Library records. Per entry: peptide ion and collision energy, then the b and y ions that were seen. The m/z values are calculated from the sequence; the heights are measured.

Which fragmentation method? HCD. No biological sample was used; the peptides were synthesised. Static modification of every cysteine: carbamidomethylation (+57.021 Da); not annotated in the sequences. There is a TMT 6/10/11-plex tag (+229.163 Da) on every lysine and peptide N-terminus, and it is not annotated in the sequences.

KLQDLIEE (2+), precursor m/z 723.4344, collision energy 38
148.060 1 [y1]
277.103 1 [y2]
472.302 100 [b4^2]
528.845 38 [b5^2]
585.387 15 [b6^2]
587.428 3 [b1]
649.908 9 [b7^2]
943.598 5 [b4]
1056.682 3 [b5]

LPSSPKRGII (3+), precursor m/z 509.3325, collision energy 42
132.102 8 [y1]
245.186 2 [y2]
343.254 100 [b1]
440.307 2 [b2]
456.813 5 [y6^2]
458.309 3 [y4]
500.329 4 [y7^2]
527.339 16 [b3]
534.845 12 [b6^2]
543.845 7 [y8^2]
592.372 77 [y9^2]
614.371 11 [b4]
912.619 2 [y6]
999.651 1 [y7]
1086.683 2 [y8]
1183.736 5 [y9]

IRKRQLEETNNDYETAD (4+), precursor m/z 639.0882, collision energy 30
134.045 10 [y1]
205.082 16 [y2]
306.130 6 [y3]
576.349 2 [b10^3]
614.363 5 [b11^3]
652.706 100 [b12^3]
707.060 29 [b13^3]
750.074 62 [b14^3]
783.757 13 [b15^3]
978.555 7 [b12^2]
1060.087 1 [b13^2]
1124.608 2 [b14^2]

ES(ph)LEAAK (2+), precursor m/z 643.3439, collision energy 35
359.213 92 [b1]
376.276 100 [y1]
447.313 49 [y2]
518.350 78 [y3]
526.211 18 [b2]
647.393 60 [y4]
760.477 64 [y5]
768.338 16 [b4]

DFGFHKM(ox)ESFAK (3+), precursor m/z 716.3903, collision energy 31
345.197 73 [b1]
376.276 48 [y1]
447.313 32 [y2]
492.266 27 [b2]
549.287 21 [b3]
594.381 35 [y3]
595.840 100 [b6^2]
657.878 38 [y7^2]
669.357 27 [b7^2]
681.413 90 [y4]
696.355 36 [b4]
726.408 17 [y8^2]
733.879 25 [b8^2]
777.395 14 [b9^2]
810.456 34 [y5]
828.453 25 [y10^2]
833.414 36 [b5]
850.929 13 [b10^2]
886.448 13 [b11^2]
901.987 33 [y11^2]
957.491 15 [y6]

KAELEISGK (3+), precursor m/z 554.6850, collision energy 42
294.218 11 [b1^2]
329.736 10 [b2^2]
376.276 23 [y1]
394.258 91 [b3^2]
433.297 35 [y2]
438.274 2 [y6^2]
450.800 27 [b4^2]
515.321 100 [b5^2]
520.329 74 [y3]
571.863 14 [b6^2]
587.428 8 [b1]
615.379 7 [b7^2]
633.413 33 [y4]
643.890 2 [b8^2]
658.465 4 [b2]
762.456 15 [y5]
787.508 12 [b3]
875.540 12 [y6]
900.592 5 [b4]
1004.583 3 [y7]
1029.635 16 [b5]
1075.620 8 [y8]
1142.719 3 [b6]